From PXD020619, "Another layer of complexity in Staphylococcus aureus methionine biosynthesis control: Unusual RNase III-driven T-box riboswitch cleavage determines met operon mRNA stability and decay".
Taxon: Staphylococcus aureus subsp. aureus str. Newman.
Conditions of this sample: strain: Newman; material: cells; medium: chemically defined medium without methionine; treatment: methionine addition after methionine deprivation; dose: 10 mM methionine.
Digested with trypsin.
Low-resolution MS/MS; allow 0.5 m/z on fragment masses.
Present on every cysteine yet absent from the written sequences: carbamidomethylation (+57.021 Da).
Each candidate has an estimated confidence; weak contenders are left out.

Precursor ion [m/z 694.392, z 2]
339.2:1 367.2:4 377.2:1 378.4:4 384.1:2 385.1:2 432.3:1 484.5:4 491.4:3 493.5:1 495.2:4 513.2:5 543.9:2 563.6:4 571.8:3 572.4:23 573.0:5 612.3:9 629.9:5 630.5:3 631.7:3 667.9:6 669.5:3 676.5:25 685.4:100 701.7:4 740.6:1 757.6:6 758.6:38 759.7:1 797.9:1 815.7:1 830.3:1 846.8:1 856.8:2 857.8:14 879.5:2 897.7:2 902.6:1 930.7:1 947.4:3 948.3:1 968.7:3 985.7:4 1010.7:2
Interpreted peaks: 378.4 -> y3; 491.4 -> y4; 701.7 -> y6; 758.6 -> y7; 857.8 -> y8; 985.7 -> y9; 572.4 -> y11 2+; 630.5 -> b6; 897.7 -> b9; 1010.7 -> b10; 968.7 -> y9-NH3; 385.1 -> b4-H2O; 513.2 -> b5-H2O; 612.3 -> b6-H2O; 669.5 -> b7-H2O; 685.4 -> prec-H2O 2+; 759.7 -> y7 M+1
Best match: EDGTQVGPIISK[Label:13C(6)15N(2)]K[Label:13C(6)15N(2)] (very high, 99%)
PTMs: a heavy SILAC label on K12 and a heavy SILAC label on K13
Elemental formula: C47[13C]12H102N12[15N]4O21
Protein match: Putative aldehyde dehydrogenase (SAV2122, Q99SD6)
Protein positions: 313-325
Protein's organism: Staphylococcus aureus